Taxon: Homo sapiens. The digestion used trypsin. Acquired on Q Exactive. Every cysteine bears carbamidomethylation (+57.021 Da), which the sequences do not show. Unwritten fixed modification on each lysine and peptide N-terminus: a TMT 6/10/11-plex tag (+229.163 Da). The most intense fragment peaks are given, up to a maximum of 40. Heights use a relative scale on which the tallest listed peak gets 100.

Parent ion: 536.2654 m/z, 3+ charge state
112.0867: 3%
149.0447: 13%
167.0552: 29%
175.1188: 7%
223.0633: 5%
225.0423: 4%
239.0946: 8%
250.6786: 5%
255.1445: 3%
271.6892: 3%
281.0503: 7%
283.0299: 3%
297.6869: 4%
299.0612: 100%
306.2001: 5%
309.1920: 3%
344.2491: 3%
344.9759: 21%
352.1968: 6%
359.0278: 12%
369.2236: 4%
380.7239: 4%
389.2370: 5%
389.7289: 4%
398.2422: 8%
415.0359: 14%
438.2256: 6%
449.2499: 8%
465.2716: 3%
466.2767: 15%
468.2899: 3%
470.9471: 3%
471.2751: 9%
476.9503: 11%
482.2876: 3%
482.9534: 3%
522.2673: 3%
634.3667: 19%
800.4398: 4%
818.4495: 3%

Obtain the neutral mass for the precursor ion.
Neutral mass: 1605.774 Da; formula: (m/z − 1.00728) × 3.

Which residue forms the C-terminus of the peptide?
R, that is, arginine.

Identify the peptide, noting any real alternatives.
1. RRS(ph)PS(ph)PAPPPR: confident, 99%

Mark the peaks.
175.1188  y1
369.2236  y3
466.2767  y4
634.3667  y6
271.6892  b2^2
255.1445  y2-17
352.1968  y3-17
449.2499  y4-17
800.4398  y8-98
306.2001  b3-98^2
438.2256  b5-98^2
522.2673  b7-98^2
112.0867  imm(R-17)